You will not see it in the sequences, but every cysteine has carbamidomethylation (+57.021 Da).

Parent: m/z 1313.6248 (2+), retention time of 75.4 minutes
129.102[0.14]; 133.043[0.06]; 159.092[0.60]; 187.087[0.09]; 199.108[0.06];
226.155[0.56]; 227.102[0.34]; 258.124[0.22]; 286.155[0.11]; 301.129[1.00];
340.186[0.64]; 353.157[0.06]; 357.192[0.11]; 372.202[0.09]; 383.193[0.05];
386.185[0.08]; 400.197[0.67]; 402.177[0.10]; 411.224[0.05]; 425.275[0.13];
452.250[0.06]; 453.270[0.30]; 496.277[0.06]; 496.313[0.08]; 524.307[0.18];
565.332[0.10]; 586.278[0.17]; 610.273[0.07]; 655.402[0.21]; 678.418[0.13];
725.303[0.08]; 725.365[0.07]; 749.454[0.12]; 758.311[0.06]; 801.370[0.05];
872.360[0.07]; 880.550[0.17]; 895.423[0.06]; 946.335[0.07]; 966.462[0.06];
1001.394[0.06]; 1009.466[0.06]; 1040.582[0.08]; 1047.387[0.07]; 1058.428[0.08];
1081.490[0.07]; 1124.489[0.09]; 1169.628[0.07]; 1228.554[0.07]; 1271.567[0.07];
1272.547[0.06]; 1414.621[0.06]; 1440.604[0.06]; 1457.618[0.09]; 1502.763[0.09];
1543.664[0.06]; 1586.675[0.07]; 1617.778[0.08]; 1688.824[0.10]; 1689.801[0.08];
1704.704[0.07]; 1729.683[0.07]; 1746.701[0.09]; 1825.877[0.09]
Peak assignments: 301.129 [b2], 400.197 [b3], 340.186 [int. PEL], 159.092 [immonium W], 226.155 [int. PK], 227.102 [int. PE], 453.270 [int. PELL], 655.402 [y6], 524.307 [int. PELLA], 586.278 [b4], 880.550 [y8], 678.418 [int. PKPELL], 286.155 [int. WV], 565.332 [int. PKPEL], 1688.824 [y15], 402.177 [int. WNT], 1457.618 [b12], 1746.701 [b14], 1825.877 [y16], 1502.763 [y13], 1124.489 [b9], 372.202 [a3], 386.185 [int. CPK], 1617.778 [y14], 1040.582 [y9], 1169.628 [y10], 1586.675 [b13], 1271.567 [b10], 1729.683 [b14-NH3], 199.108 [int. PE-CO], 1009.466 [b8], 1440.604 [b12-NH3], 353.157 [int. NTH], 133.043 [immonium C(cam)], 452.250 [int. PKPE], 801.370 [b6]
Best hit: [+43.0058]-AWVWNTHADFADECPKPELLAI
How sure: 99%
Could also be: nothing close
PTMs: carbamylation on the N-terminus; Formula: C120H172N30O35S; Theoretical neutral mass: 2625.2322 Da; Mass error: +1.1 ppm; Share of listed intensity explained: 75%; Source protein: Ran-specific GTPase-activating protein (RANBP1, P43487); Organism: Homo sapiens; Measured neutral mass: 2625.235 Da; Stretches of unproven order: A1-W2, N5-T6, A11-D12, P15-K16, P17-I22

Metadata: The sample is from Homo sapiens. Fragmented by HCD.